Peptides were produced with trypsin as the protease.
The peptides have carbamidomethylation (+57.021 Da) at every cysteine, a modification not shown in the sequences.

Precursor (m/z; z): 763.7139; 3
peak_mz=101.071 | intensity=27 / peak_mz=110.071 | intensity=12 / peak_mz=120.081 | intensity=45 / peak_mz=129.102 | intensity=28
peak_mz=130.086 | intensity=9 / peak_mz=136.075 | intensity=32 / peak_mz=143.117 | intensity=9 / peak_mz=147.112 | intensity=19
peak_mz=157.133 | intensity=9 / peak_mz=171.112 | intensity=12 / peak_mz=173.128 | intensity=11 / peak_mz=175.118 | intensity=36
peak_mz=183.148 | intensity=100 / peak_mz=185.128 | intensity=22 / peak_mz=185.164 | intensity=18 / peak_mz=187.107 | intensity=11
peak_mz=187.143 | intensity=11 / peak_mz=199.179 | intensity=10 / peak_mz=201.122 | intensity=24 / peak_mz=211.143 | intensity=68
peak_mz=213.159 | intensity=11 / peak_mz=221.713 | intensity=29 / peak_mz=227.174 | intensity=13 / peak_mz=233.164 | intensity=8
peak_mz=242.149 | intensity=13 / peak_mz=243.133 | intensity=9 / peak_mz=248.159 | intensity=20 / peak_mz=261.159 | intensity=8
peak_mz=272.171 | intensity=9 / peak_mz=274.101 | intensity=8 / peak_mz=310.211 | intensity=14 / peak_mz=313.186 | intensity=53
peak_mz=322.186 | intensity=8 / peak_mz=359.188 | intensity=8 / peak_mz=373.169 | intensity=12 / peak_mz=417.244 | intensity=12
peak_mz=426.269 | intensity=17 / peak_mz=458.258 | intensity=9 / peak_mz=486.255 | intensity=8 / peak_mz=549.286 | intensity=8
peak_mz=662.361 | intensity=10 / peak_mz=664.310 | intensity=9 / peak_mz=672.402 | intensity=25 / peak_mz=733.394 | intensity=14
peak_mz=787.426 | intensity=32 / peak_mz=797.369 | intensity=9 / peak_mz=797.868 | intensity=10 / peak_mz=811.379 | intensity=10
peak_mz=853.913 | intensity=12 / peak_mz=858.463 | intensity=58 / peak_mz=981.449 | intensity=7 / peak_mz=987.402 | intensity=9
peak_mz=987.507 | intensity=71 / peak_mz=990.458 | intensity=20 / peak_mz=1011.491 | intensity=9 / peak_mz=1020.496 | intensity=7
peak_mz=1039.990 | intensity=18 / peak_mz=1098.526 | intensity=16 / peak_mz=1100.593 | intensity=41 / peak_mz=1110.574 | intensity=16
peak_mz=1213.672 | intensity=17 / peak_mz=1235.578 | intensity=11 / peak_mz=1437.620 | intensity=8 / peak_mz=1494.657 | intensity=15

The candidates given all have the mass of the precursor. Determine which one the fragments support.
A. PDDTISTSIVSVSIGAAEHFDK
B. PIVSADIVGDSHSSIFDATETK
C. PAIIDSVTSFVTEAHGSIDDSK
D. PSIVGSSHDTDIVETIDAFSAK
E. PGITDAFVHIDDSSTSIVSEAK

Candidate B.

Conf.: 99%
Identified fragments:
mz,ion
110.07,immonium H
120.08,immonium F
129.10,y1-H2O
130.09,y1-NH3
147.11,y1
183.15,a2
211.14,b2
248.16,y2
274.10,SAD internal
310.21,b3
359.19,y3-H2O
373.17,VSAD internal
549.29,y5
664.31,y6
797.37,y15 2+
797.87,y15 2+ iso1
811.38,y7
853.91,y16 2+
981.45,y19-H2O 2+
990.46,y19 2+
1011.49,y9
1039.99,y20 2+
1098.53,y10
1235.58,y11
1494.66,y14